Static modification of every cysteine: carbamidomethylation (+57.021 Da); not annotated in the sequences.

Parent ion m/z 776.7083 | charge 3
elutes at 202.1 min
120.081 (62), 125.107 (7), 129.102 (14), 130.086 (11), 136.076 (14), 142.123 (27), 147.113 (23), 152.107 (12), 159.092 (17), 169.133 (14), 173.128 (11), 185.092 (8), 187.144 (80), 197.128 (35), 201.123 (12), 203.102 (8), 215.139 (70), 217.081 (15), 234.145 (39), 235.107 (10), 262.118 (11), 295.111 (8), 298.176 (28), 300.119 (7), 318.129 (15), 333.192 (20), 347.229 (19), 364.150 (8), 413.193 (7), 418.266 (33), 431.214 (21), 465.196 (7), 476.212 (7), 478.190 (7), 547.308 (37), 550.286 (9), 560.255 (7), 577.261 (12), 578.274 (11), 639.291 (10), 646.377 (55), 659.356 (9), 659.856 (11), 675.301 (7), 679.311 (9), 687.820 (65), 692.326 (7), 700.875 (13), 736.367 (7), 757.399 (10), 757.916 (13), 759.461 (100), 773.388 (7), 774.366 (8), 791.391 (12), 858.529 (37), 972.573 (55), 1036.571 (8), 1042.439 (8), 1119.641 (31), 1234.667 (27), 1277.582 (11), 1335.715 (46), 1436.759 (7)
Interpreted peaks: y1 +K (147.113); y2 +W (333.192); y11 (1277.582); y11++ (639.291); y12++ +P (687.820); b2 +FM[Oxidation] (295.111); b6 (736.367); y1-H2O (129.102); y1-NH3 (130.086); y12-NH3++ (679.311); imm(F) (120.081); imm(W) (159.092)
Peptide call: FM[Oxidation]VQTIFAPPNTSDMEAVWK
ID confidence: probable
Monoisotopic mass: 2327.0966 Da; Backbone bonds with an ion: 6 of 19; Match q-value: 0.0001; Protein: Vesicle-associated membrane protein-associated protein A (VAPA, Q9P0L0); Location: 95-114; Precursor neutral mass: 2327.103 Da

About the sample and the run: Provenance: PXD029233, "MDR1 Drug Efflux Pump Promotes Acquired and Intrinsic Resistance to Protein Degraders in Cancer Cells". This sample is of Homo sapiens origin. The sample: strain: SUM159; material: cancer cells; resistance: MZ1-resistant; extract: total proteome. Enzyme used for proteolysis: trypsin. These are HCD spectra.